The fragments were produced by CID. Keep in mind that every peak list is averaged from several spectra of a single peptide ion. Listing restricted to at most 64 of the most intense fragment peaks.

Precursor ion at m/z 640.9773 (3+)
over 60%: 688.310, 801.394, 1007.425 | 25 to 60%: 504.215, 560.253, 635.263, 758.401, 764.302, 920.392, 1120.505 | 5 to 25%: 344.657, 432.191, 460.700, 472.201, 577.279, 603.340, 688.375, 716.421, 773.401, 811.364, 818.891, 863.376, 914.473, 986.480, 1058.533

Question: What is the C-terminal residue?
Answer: Arginine (R)

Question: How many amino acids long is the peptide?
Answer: 15 residues.

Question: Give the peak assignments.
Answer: 344.657 is b5++, 432.191 is b3+, 460.700 is y7++, 472.201 is y3+, 504.215 is y8++, 560.253 is b4+, 635.263 is y4+, 688.310 is b5+, 764.302 is y5+, 773.401 is a6+, 801.394 is b6+, 818.891 is y13++, 863.376 is y6+, 914.473 is b7+, 920.392 is y7+, 1007.425 is y8+, 1058.533 is b9+, 1120.505 is y9+

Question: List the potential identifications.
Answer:
1. HFFQQIISGVEYC(+57.02)HR (very strong, 99%)

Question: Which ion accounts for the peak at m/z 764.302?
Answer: The ion y5+ gives the peak at m/z 764.302; it corresponds to the last 5 residues (EYCHR), charge 1+.

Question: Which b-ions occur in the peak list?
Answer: b3, b4, b5, b6, b7 and b9.

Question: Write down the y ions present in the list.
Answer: y3, y4, y5, y6, y7, y8, y9 and y13.